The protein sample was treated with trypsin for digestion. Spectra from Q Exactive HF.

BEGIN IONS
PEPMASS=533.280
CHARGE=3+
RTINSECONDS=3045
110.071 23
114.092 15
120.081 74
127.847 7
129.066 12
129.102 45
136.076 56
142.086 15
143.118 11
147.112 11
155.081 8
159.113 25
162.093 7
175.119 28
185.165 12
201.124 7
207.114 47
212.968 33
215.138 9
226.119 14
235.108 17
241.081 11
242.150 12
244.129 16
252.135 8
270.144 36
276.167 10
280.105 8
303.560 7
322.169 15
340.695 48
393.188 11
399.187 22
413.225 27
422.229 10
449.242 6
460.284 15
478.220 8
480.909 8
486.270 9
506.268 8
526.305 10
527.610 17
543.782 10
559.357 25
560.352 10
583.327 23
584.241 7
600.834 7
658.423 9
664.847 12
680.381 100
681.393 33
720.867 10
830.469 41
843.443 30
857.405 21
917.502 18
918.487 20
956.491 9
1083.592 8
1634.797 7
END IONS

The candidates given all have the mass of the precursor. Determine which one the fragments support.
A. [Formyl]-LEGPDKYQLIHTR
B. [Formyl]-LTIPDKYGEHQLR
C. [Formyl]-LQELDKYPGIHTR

Option C: [Formyl]-LQELDKYPGIHTR. The b and y ions that match come to 6 for A, 2 for B and 16 for C.

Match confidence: 90%
Ions assigned:
- y6, 680.381
- imm. Y, 136.076
- y6^2, 340.695
- y3^2, 207.114
- b2, 270.144
- y7, 843.443
- y1, 175.119
- y3, 413.225
- imm. H, 110.071
- y5, 583.327
- b3, 399.187
- precursor-NH3^3, 527.610
- internal DK, 244.129
- b1, 142.086
- a1, 114.092
- a2, 242.150
- y11^2, 664.847
- y9^2, 543.782
- y7^2, 422.229
- y2, 276.167
- y4, 526.305
- y8^2, 486.270
- internal PG, 155.081
- b2-H2O, 252.135
- internal PGIHT, 506.268